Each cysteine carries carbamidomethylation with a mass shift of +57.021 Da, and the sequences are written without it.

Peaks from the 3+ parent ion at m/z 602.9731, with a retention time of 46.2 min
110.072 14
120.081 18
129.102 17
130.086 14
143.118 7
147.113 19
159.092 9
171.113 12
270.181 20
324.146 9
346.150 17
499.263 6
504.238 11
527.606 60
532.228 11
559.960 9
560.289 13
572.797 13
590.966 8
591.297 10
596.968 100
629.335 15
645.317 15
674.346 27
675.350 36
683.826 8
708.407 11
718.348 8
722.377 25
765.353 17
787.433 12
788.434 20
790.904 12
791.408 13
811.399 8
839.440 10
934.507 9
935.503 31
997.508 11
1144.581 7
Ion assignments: 147.113: y1 | 708.407: y5 | 839.440: y6 | 997.508: y8 | 499.263: y8^2 | 1144.581: y9 | 572.797: y9^2 | 629.335: y10^2 | 722.377: y11^2 | 790.904: y12^2 | 527.606: y12^3 | 559.960: y13^3 | 129.102: y1-18 | 130.086: y1-17 | 346.150: b3-18 | 532.228: b4-18 | 645.317: b5-18 | 683.826: b11-18^2 | 765.353: b12-18^2 | 596.968: precursor-18^3 | 324.146: int HW | 110.072: H immonium | 120.081: F immonium | 159.092: W immonium | 560.289: y13^3+i | 791.408: y12^2+i
First choice: EPHWLFGTMERYLK
Probability correct: 99%
Mods: none
Elemental formula: C85H123N21O21S
Monoisotopic mass: 1805.8923 Da
Precursor error: +2.9 ppm
Cleavages seen: 9 of 13
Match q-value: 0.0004
Neutral mass: 1805.897 Da

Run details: Instrument: Orbitrap Fusion ETD; fragmentation: HCD. Source: synthetic peptides.